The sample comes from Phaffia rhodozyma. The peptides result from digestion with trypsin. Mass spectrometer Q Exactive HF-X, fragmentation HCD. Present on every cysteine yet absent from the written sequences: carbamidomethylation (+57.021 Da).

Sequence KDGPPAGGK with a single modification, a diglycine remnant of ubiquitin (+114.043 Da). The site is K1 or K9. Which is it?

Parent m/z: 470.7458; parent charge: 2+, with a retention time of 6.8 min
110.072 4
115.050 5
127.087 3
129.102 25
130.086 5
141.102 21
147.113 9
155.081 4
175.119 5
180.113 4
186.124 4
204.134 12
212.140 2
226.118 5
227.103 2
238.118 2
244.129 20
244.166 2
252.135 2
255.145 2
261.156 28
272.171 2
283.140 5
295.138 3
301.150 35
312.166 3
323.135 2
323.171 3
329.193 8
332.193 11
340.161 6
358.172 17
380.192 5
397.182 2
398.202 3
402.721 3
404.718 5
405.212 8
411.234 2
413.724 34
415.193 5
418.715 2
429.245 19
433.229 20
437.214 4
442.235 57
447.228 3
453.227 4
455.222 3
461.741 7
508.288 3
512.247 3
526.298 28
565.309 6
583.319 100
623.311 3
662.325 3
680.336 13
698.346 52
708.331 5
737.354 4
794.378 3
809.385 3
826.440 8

The location is K1: K(+114.04)DGPPAGGK. K1, not K9, is consistent with y6 at 526.298, y7 at 583.319 and y8 at 698.346.

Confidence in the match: very high, 99%
What each peak is:
mz,ion
115.050,int GG
127.087,int GP-CO
129.102,y1-H2O
130.086,y1-NH3
147.113,y1
155.081,int GP
186.124,y2-H2O
204.134,y2
226.118,int PAG
244.129,y3-NH3
252.135,int GPP
261.156,y3
283.140,int PAGG
323.171,int GPPA
332.193,y4
340.161,b2-H2O
358.172,b2
380.192,int PPAGG
397.182,b3-H2O
415.193,b3
429.245,y5
461.741,parent-H2O^2
512.247,b4
526.298,y6
583.319,y7
662.325,b6-H2O
680.336,b6
698.346,y8
737.354,b7
794.378,b8